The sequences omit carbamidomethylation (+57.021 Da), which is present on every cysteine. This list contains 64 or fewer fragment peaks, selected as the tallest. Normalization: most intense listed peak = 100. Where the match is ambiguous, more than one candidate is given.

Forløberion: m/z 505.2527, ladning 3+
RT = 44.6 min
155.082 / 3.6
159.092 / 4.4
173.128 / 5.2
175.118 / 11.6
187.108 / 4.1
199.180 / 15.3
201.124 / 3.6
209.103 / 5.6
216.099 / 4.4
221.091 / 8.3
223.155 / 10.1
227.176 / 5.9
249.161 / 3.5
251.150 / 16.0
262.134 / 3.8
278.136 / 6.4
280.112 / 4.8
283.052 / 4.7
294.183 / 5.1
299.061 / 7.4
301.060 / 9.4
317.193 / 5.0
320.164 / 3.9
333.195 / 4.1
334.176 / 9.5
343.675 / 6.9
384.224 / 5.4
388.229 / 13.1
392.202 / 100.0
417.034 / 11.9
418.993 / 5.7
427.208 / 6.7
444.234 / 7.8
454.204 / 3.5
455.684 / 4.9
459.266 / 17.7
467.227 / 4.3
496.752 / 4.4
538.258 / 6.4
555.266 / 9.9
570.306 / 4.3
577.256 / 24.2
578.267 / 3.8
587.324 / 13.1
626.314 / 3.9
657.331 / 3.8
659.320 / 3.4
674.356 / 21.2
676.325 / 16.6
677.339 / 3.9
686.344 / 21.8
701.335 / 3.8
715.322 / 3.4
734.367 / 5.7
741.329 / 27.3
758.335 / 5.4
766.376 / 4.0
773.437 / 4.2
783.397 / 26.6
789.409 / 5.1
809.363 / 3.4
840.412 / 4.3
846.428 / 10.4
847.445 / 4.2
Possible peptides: {"HAAFQADVSQAAAAR": "secure"}
Modifications: none
Chemical formula: C64H100N22O21
Precursor mass error: -4.7 ppm
Matched intensity: 23%
Cleavages seen: 10 of 14
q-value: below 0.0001
Observed mass: 1512.736 Da
Residues whose order the peaks leave open: H1-A2, A3-F4, A6-D7
Marked peaks:
y1	175.118
b2	209.103
b5(2+)	278.136
y3	317.193
y4	388.229
b4	427.208
y5	459.266
b5	555.266
y6	587.324
y7-NH3	657.331
y7	674.356
b7	741.329

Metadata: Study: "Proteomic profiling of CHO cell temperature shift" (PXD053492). Sample organism: Cricetulus griseus. Sample conditions: strain: CHO-K1 (monoclonal antibody producing); material: cells; medium: SFM-II; treatment: temperature shift to 31 °C. Protein cleavage by trypsin. Instrument: Orbitrap Eclipse (fragmentation by HCD).